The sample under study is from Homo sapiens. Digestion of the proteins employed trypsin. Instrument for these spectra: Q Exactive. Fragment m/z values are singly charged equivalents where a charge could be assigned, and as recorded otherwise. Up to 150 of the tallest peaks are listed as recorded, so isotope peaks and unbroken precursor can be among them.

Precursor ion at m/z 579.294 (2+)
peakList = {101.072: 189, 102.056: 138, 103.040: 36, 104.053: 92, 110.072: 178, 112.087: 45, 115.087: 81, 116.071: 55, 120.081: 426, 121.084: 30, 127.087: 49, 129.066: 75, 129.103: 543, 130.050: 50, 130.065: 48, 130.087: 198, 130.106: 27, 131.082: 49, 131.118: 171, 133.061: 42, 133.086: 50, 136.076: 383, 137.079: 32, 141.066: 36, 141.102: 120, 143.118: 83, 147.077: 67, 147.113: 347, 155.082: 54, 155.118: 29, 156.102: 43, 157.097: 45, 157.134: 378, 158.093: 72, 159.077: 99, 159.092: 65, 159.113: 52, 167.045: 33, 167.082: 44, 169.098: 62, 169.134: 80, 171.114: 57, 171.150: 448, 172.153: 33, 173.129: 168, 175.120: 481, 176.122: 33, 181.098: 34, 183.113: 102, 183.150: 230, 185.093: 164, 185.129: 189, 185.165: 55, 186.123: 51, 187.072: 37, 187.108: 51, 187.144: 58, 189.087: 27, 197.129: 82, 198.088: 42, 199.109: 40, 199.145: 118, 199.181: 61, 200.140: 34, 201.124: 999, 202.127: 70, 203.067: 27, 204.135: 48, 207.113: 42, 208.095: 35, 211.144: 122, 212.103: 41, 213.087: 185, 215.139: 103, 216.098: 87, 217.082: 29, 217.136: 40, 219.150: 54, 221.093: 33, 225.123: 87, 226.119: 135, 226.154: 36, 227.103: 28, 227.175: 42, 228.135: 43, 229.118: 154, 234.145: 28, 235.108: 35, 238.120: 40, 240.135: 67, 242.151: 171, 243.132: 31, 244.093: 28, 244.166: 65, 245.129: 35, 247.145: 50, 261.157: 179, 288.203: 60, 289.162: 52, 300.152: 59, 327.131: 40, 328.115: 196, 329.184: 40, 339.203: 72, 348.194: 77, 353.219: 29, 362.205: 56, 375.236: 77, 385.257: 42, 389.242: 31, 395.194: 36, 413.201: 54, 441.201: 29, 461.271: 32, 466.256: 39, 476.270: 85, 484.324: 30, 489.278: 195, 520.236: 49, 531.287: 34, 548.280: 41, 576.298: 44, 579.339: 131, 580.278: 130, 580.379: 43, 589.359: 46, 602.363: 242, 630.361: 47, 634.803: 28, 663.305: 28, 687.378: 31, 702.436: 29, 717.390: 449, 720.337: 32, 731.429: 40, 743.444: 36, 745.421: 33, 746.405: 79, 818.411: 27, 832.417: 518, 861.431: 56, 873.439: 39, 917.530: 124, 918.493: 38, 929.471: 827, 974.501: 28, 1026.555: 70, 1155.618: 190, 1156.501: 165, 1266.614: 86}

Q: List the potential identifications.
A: DIPDDLNSIR
Reliability: 99%

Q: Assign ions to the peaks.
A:
112.087,imm(R-NH3)
158.093,y1-NH3
175.120,y1
176.122,y1 iso1
201.124,a2
202.127,a2 iso1
229.118,b2
288.203,y2
328.115,internal PDD
375.236,y3
413.201,a4
441.201,b4
489.278,y4
602.363,y5
717.390,y6
832.417,y7
929.471,y8

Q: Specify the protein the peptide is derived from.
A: Double-stranded RNA-specific adenosine deaminase (ADAR, P55265), residues 458 to 467.

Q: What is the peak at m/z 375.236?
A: Ion: y3. m/z: 375.236. Corresponds to the last 3 residues (SIR), charge 1+.

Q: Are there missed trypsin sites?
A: No, none.

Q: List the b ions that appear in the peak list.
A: b2 and b4.